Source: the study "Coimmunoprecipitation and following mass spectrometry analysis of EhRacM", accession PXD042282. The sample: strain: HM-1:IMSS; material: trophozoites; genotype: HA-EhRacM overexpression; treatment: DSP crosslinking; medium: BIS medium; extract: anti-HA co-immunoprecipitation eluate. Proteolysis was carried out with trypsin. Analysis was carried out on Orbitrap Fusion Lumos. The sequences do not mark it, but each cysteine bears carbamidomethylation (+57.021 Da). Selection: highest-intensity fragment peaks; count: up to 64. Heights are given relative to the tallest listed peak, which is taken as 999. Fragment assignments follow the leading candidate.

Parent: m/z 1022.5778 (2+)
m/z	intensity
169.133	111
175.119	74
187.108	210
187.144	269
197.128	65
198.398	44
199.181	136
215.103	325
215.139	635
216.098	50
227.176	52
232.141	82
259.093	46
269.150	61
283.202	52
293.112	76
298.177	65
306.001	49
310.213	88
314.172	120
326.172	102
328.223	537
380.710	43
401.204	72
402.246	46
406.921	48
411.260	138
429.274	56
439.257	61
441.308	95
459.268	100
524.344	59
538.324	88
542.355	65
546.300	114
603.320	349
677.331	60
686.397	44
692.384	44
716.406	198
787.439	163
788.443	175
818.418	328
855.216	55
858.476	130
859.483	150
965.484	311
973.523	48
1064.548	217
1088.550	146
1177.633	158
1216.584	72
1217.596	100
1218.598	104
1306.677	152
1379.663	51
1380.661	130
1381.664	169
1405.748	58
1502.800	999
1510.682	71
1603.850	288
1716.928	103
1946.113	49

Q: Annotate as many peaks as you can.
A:
- y1 +R, 175.119
- y7, 818.418
- y8 +F, 965.484
- y9 +V, 1064.548
- y10 +L, 1177.633
- y11 +E, 1306.677
- y12 +V, 1405.748
- y13 +P, 1502.800
- y14 +T, 1603.850
- y15 +I, 1716.928
- b2 +TI, 215.139
- b3 +I, 328.223
- b4 +I, 441.308
- b5 +T, 542.355
- b2-H2O, 197.128
- b3-H2O, 310.213
- b5-H2O, 524.344
- a2, 187.144
- II-CO internal, 199.181
- TN internal, 216.098
- II internal, 227.176
- TPV internal, 298.177
- PVE internal, 326.172
- ITPV internal, 411.260
- PVEL internal, 439.257
- PVELV internal, 538.324

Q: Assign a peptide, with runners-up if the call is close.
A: TIIITPVELVFPFSTNPR
Posterior probability: 99%
Lower-ranked matches: none
Likely interfering peptide: DVVSQFGSSLEELYEYENDAALGSGGLGR, 3+, precursor 1021.48. Ions: b2 215.103, y2 232.141, b3 314.172, b4 401.204, y4 402.246, y5 459.268, y6 546.300, y7 603.320, y8 716.406, y9 787.439, y10 858.476, y13 1216.584, y14 1379.663